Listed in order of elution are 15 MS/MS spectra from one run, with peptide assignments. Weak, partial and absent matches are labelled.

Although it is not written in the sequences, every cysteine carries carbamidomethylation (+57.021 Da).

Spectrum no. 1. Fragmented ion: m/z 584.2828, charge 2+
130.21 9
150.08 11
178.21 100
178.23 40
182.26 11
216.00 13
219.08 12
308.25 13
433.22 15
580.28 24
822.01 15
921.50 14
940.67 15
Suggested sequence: DMVK[GG]FGGSGR
How sure: 90%
Chemical formula: C48H78N16O16S | Monoisotopic mass: 1166.5502 Da | Protein match: DNA (cytosine-5)-methyltransferase 1 (DNMT1, P26358)
Labelled peaks: 433.22 [y_5], 580.28 [y_6], 921.50 [y_8], 219.08 [a_2]

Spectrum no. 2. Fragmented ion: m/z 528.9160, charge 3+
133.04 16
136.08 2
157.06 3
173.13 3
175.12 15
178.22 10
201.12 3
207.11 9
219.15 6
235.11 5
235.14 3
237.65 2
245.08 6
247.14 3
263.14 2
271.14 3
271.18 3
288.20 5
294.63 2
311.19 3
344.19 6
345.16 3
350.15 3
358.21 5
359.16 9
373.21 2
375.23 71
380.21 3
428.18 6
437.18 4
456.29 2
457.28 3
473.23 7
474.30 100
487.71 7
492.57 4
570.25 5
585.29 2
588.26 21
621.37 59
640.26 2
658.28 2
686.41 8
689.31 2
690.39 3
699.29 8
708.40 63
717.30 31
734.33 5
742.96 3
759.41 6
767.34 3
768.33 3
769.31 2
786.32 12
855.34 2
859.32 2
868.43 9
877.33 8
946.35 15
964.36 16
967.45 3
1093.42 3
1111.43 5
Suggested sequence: K[GG]TEDECSFVSLR
How sure: 99%
Chemical formula: C65H105N19O25S | Monoisotopic mass: 1583.7250 Da | Protein match: E3 ubiquitin-protein ligase RNF213 (RNF213, Q63HN8)
Labelled peaks: 175.12 [y_1], 288.20 [y_2], 375.23 [y_3], 474.30 [y_4], 237.65 [y_4 2+], 621.37 [y_5], 311.19 [y_5 2+], 708.40 [y_6], 868.43 [y_7], 344.19 [b_2], 473.23 [b_3], 588.26 [b_4], 294.63 [b_4 2+], 717.30 [b_5], 359.16 [b_5 2+], 877.33 [b_6], 964.36 [b_7], 1111.43 [b_8], 271.18 [y_2-NH3], 358.21 [y_3-NH3], 456.29 [y_4-H2O], 457.28 [y_4-NH3], 690.39 [y_6-H2O], 570.25 [b_4-H2O], 699.29 [b_5-H2O], 350.15 [b_5-H2O 2+], 859.32 [b_6-H2O], 946.35 [b_7-H2O], 1093.42 [b_8-H2O], 689.31 [a_5], 173.13 [SL-CO internal], 201.12 [SL internal], 207.11 [SF-CO internal], 219.15 [FV-CO internal], 235.11 [SF internal], 245.08 [ED internal], 247.14 [FV internal], 133.04 [imm. C(cam)]

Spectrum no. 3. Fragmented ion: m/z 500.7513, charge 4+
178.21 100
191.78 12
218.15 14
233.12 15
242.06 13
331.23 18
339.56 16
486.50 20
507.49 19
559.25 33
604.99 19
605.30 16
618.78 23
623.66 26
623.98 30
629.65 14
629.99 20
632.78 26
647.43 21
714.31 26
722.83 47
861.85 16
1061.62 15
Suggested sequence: MWRDDREQFYK[GG]IAK
How sure: 90%
Chemical formula: C89H134N26O25S | Monoisotopic mass: 1998.9734 Da | Protein match: Ubiquitin-conjugating enzyme E2 G2 (UBE2G2, P60604)
Labelled peaks: 218.15 [y_2], 331.23 [y_3], 623.66 [y_13 3+], 559.25 [b_8 2+], 632.78 [b_9 2+], 714.31 [b_10 2+]

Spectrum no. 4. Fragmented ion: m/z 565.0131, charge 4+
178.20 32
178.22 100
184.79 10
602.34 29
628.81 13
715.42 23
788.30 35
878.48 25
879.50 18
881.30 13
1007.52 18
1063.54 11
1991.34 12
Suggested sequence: NYHSGNDVEAYEYLNK[GG]AR
How sure: 90%
Chemical formula: C97H141N29O34 | Monoisotopic mass: 2256.0196 Da | Protein match: NEDD8 ultimate buster 1 (NUB1, Q9Y5A7)
Labelled peaks: 602.34 [y_4], 715.42 [y_5], 878.48 [y_6], 1007.52 [y_7], 788.30 [b_7]

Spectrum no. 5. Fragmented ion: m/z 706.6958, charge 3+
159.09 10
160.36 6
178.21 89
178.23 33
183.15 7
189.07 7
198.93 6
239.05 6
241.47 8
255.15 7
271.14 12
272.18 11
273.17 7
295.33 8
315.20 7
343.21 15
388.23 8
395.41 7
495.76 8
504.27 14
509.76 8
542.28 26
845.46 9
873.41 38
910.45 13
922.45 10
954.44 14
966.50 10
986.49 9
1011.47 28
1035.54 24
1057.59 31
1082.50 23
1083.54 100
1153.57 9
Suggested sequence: WLEK[GG]NHIPITEQGDAPR
How sure: 90%
Chemical formula: C93H144N28O29 | Monoisotopic mass: 2117.0654 Da | Protein match: Gem-associated protein 6 (GEMIN6, Q8WXD5)
Labelled peaks: 272.18 [y_2], 343.21 [y_3], 873.41 [y_8], 986.49 [y_9], 1083.54 [y_10], 542.28 [y_10 2+], 966.50 [y_16 2+], 922.45 [b_6], 1035.54 [b_7], 255.15 [y_2-NH3], 509.76 [b_7-NH3 2+], 159.09 [imm. W]

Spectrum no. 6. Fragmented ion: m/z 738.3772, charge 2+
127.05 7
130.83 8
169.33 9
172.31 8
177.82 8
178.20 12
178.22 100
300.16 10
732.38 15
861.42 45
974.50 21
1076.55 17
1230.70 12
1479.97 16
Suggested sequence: LGETTLEEWK[GG]R
How sure: 90%
Chemical formula: C64H102N18O22 | Monoisotopic mass: 1474.7416 Da | Protein match: TRPM8 channel-associated factor 1 (TCAF1, Q9Y4C2)
Labelled peaks: 732.38 [y_4], 861.42 [y_5], 974.50 [y_6], 300.16 [b_3]

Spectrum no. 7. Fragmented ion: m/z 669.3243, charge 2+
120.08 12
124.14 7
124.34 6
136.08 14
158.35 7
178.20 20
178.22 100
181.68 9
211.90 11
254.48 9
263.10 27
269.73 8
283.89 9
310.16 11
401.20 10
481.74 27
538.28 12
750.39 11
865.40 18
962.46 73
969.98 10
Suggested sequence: FDLPDMK[GG]ETK
How sure: 65%
Other possibilities: FDLPDMKETK[GG], probability 25%
Same sequence; the site is what is uncertain.
Protein match: Interferon-induced, double-stranded RNA-activated protein kinase (EIF2AK2, P19525)
Labelled peaks (top candidate): 750.39 [y_5], 865.40 [y_6], 962.46 [y_7], 481.74 [y_7 2+], 538.28 [y_8 2+], 263.10 [b_2], 120.08 [imm. F]

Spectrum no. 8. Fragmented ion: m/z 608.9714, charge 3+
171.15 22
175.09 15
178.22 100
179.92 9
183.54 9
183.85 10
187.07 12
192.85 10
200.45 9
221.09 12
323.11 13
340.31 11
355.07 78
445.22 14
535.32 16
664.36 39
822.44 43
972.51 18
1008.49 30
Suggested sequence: AMK[GG]MLQGESAEAFVAK
How sure: 90%
Chemical formula: C78H129N21O25S2 | Monoisotopic mass: 1823.8910 Da | Protein match: U3 small nucleolar RNA-associated protein 6 homolog (UTP6, Q9NYH9)
Labelled peaks: 535.32 [y_5], 664.36 [y_6], 822.44 [y_8], 1008.49 [y_10], 445.22 [b_3], 175.09 [a_2]

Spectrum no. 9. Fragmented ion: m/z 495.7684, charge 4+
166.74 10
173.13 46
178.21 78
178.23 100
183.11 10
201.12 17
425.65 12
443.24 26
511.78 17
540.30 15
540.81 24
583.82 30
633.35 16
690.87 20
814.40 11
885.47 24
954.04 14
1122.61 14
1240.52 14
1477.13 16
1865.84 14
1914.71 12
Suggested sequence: SLQSALDVSPK[GG]HVLSER
How sure: 90%
Chemical formula: C84H142N26O29 | Monoisotopic mass: 1979.0436 Da | Protein match: Serine/threonine-protein kinase VRK3 (VRK3, Q8IV63)
Labelled peaks: 540.30 [y_8 2+], 583.82 [y_9 2+], 633.35 [y_10 2+], 690.87 [y_11 2+], 201.12 [b_2], 183.11 [b_2-H2O], 173.13 [a_2]

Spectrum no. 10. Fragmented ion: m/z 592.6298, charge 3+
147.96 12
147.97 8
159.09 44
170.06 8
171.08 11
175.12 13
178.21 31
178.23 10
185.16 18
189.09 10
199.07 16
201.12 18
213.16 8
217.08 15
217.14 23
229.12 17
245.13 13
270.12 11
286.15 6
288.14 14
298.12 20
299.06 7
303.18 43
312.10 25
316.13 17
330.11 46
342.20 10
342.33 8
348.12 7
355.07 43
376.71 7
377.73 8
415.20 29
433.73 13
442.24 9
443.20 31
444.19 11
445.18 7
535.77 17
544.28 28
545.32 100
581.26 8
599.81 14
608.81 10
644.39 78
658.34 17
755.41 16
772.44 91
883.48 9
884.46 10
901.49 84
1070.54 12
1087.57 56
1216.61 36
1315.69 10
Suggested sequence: ESMLVEWEQVK[GG]QR
How sure: 99%
Chemical formula: C76H122N22O25S | Monoisotopic mass: 1774.8672 Da | Protein match: Nuclear pore complex protein Nup93 (NUP93, Q8N1F7)
Labelled peaks: 175.12 [y_1], 303.18 [y_2], 545.32 [y_3], 644.39 [y_4], 772.44 [y_5], 901.49 [y_6], 1087.57 [y_7], 544.28 [y_7 2+], 1216.61 [y_8], 608.81 [y_8 2+], 1315.69 [y_9], 658.34 [y_9 2+], 217.08 [b_2], 348.12 [b_3], 286.15 [y_2-NH3], 755.41 [y_5-NH3], 883.48 [y_6-H2O], 884.46 [y_6-NH3], 442.24 [y_6-H2O 2+], 1070.54 [y_7-NH3], 535.77 [y_7-NH3 2+], 599.81 [y_8-H2O 2+], 199.07 [b_2-H2O], 330.11 [b_3-H2O], 443.20 [b_4-H2O], 189.09 [a_2], 185.16 [LV-CO internal], 201.12 [VE-CO internal], 213.16 [LV internal], 217.14 [ML-CO internal], 229.12 [VE internal], 245.13 [ML internal], 288.14 [EW-CO internal], 298.12 [EW-H2O internal], 316.13 [EW internal], 342.20 [LVE internal], 415.20 [VEW internal], 444.19 [WEQ internal], 159.09 [imm. W]

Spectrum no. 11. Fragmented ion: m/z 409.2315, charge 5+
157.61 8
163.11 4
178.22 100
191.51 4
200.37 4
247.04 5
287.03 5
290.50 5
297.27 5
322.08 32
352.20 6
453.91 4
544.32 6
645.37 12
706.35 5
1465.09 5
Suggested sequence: K[GG]VPDKLLDSSTVTHLFK
How sure: 40%
Other possibilities: KVPDK[GG]LLDSSTVTHLFK, probability 20%; other, probability 40%
Same sequence; the site is what is uncertain.
Labelled peaks (top candidate): 544.32 [y_4], 645.37 [y_5]

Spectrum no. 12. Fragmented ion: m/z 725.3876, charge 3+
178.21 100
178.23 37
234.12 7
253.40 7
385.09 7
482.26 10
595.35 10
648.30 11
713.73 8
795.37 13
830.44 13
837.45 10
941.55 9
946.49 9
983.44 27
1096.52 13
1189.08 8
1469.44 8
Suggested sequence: [Gln->pyro-Glu]-QKELLLQK[GG]LSTFEETNR
How sure: 90%
Chemical formula: C95H156N26O32 | Monoisotopic mass: 2173.1379 Da | Protein match: Outer dense fiber protein 2 (ODF2, Q5BJF6)
Labelled peaks: 648.30 [y_5], 795.37 [y_6], 983.44 [y_8], 1096.52 [y_9], 482.26 [b_4]

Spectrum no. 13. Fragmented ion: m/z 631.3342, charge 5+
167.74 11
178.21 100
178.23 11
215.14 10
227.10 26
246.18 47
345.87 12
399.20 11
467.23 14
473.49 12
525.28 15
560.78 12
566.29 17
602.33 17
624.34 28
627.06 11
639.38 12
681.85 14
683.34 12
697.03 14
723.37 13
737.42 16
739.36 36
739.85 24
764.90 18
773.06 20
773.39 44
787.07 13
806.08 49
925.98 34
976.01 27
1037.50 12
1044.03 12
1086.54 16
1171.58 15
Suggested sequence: VPELQGLVTEHVFLLDK[GG]CLRENSDVK
How sure: 90%
Chemical formula: C138H226N38O44S | Monoisotopic mass: 3151.6336 Da | Protein match: E3 ubiquitin-protein ligase RNF213 (RNF213, Q63HN8)
Labelled peaks: 246.18 [y_2], 560.78 [y_9 2+], 681.85 [y_10 2+], 739.36 [y_11 2+], 925.98 [y_14 2+], 1044.03 [y_16 2+], 773.06 [y_18 3+], 806.08 [y_19 3+], 624.34 [b_6], 737.42 [b_7], 602.33 [b_11 2+], 773.39 [y_18 3+ 13C]

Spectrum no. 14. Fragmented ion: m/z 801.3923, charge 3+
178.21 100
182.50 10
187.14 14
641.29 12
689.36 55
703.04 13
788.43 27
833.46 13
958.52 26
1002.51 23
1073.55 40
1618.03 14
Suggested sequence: GK[GG]WNPDCLMIDGLVSQLGER
How sure: 60%
Other possibilities: other, probability 40%
Labelled peaks: 689.36 [y_6], 788.43 [y_7], 958.52 [y_9], 1073.55 [y_10]

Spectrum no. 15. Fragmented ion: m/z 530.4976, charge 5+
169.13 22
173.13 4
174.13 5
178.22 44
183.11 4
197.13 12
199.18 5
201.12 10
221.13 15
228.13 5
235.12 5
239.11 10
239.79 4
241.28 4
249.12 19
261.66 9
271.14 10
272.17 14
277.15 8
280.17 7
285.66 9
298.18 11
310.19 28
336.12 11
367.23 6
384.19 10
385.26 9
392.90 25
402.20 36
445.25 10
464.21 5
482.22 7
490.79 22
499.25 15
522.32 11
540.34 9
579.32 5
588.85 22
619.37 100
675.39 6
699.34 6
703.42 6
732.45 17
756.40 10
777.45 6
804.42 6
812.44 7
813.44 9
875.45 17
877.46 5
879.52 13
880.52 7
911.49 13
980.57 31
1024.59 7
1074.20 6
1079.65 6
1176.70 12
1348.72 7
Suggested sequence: ISSNPVAK[GG]IIYGDPVTFLPHLPR
How sure: 99%
Chemical formula: C123H194N32O33 | Monoisotopic mass: 2647.4486 Da | Protein match: E3 ubiquitin-protein ligase RNF213 (RNF213, Q63HN8)
Labelled peaks: 272.17 [y_2], 385.26 [y_3], 522.32 [y_4], 261.66 [y_4 2+], 619.37 [y_5], 310.19 [y_5 2+], 732.45 [y_6], 879.52 [y_7], 980.57 [y_8], 490.79 [y_8 2+], 1079.65 [y_9], 1176.70 [y_10], 588.85 [y_10 2+], 392.90 [y_10 3+], 1348.72 [y_12], 756.40 [y_13 2+], 201.12 [b_2], 402.20 [b_4], 499.25 [b_5], 911.49 [b_8], 1024.59 [b_9], 804.42 [y_14-NH3 2+], 183.11 [b_2-H2O], 384.19 [b_4-H2O], 482.22 [b_5-NH3], 173.13 [a_2], 169.13 [PV-CO internal], 197.13 [PV internal], 221.13 [TF-CO internal], 235.12 [PH internal], 249.12 [TF internal], 277.15 [IY internal], 280.17 [PVT-H2O internal], 298.18 [PVT internal], 336.12 [YGD internal]

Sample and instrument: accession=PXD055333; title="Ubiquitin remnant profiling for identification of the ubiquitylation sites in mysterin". Taxonomy: Homo sapiens. The study maps ubiquitylation sites in the ubiquitin ligase mysterin by ubiquitin remnant (K-ε-GG) profiling. HEK293T cells transiently expressed FLAG-tagged wild-type mysterin or its RING finger, RZ finger, ATPase, or combined mutants, or an empty mock control, each in duplicate. Conditions of this sample: strain: HEK293T; material: cells; genotype: mysterin RING finger and RZ finger mutant (H4014N/H4509A) overexpression; extract: K-ε-GG ubiquitin remnant peptide enrichment. Cleaved with trypsin. Instrument and fragmentation method: Orbitrap Fusion Lumos, HCD.